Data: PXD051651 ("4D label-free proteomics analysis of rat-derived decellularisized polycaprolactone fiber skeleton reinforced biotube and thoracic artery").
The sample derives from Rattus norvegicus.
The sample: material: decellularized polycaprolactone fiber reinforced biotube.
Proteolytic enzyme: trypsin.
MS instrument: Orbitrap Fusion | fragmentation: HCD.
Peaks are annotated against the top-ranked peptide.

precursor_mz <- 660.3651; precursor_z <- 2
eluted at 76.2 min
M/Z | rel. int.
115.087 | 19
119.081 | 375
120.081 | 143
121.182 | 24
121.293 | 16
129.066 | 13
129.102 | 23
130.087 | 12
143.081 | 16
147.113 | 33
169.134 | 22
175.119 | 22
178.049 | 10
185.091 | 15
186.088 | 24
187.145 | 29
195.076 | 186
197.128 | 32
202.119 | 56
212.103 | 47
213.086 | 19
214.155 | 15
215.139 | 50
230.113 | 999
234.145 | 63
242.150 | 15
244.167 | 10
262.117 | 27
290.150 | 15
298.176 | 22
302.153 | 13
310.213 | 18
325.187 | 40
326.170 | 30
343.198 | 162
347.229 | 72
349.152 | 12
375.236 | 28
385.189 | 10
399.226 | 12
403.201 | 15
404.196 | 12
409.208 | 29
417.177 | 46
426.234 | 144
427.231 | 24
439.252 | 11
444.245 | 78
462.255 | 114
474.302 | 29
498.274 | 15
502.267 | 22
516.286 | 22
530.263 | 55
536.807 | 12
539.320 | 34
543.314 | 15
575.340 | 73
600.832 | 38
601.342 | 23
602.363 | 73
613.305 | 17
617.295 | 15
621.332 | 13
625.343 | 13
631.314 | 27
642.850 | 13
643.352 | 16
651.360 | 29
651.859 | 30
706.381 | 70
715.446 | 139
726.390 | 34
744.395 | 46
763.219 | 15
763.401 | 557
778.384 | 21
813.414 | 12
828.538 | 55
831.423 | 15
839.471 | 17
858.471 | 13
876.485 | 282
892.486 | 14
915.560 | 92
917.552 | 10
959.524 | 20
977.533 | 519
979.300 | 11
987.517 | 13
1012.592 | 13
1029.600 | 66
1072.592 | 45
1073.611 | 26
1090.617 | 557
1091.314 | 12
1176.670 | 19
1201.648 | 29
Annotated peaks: [(147.113, "y1+"), (234.145, "y2+"), (347.229, "y3+"), (462.255, "y4+"), (575.340, "y5+"), (706.381, "y6+"), (763.401, "y7+"), (876.485, "y8+"), (977.533, "y9+"), (1090.617, "y10+"), (230.113, "b2+"), (343.198, "b3+"), (444.245, "b4+"), (858.471, "b8+"), (129.102, "y1-H2O+"), (130.087, "y1-NH3+"), (959.524, "y9-H2O+"), (536.807, "y10-H2O++"), (1201.648, "y11-NH3+"), (600.832, "y11-H2O++"), (212.103, "b2-H2O+"), (213.086, "b2-NH3+"), (325.187, "b3-H2O+"), (326.170, "b3-NH3+"), (426.234, "b4-H2O+"), (539.320, "b5-H2O+"), (202.119, "a2+"), (651.360, "precursor-H2O++"), (187.145, "internal-LT-CO"), (197.128, "internal-LT-H2O"), (214.155, "internal-QL-CO"), (215.139, "internal-LT"), (242.150, "internal-QL"), (302.153, "internal-IGM"), (403.201, "internal-TIGM"), (417.177, "internal-GMID"), (651.859, "precursor-H2O++ 13C")]
Sequence: TQLTIGMIDLSK [99%]
PTMs: none; Molecular formula: C57H102N14O19S; Calculated mass: 1318.7166 Da; Precursor mass error: -0.8 ppm; Matched intensity: 67%; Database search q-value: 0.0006; From protein: Collagen alpha-5(VI) chain (Col6a5, A0A0G2JTX7)